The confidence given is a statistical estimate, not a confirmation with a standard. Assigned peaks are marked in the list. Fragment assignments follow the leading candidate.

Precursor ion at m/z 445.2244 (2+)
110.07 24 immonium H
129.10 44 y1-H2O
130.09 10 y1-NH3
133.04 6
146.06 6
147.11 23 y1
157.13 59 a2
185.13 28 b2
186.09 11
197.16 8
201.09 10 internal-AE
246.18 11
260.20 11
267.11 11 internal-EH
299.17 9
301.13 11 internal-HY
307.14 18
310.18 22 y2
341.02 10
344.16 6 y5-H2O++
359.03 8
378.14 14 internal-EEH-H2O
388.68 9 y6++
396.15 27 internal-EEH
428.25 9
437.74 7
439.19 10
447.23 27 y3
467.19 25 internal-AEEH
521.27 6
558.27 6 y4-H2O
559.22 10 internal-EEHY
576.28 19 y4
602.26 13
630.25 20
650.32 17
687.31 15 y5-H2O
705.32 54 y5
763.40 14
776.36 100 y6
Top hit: LAEEHYK
Conf.: very strong
Mods: none
Calculated mass: 888.4341 Da
Precursor mass error: +0.1 ppm
Bonds covered: 6 of 6
From protein: Nucleoside diphosphate kinase (ndk, A0A857DFB3)
Residues: 44-50
Taxon: Dehalobacter restrictus
Measured neutral mass: 888.434 Da
Specificity: one end was not made by the enzyme

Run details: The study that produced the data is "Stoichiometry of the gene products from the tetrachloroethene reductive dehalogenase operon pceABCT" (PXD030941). Biological source: Dehalobacter restrictus. Digestion: trypsin. Fragmentation: HCD; instrument: Orbitrap Exploris 480.